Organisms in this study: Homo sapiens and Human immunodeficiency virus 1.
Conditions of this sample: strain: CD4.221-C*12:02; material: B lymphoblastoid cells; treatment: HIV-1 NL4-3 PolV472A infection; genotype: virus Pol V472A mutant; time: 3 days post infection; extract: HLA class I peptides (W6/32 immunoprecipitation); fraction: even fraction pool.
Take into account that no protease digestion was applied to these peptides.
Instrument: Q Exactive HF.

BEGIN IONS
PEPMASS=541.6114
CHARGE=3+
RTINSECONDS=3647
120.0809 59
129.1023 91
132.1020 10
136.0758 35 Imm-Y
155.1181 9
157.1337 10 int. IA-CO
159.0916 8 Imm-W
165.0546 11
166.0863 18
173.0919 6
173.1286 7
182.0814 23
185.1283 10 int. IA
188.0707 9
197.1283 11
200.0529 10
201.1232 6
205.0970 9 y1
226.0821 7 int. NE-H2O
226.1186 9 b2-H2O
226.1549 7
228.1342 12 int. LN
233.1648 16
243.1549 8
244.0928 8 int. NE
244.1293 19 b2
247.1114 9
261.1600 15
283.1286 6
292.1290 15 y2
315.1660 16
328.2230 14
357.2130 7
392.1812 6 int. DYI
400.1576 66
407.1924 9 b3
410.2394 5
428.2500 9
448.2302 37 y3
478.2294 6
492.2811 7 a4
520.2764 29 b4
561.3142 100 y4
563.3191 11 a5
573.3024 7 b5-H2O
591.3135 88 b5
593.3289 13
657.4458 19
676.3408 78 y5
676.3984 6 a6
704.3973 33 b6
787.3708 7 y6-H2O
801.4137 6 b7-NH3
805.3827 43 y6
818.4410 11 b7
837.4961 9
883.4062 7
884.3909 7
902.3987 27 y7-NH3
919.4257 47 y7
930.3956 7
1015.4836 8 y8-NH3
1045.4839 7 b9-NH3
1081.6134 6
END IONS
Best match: KDYIALNEDLRSW, about even, 50%; alternatively KDYLALNEDLRSW, about even, 50%
Precursor neutral mass: 1621.812 Da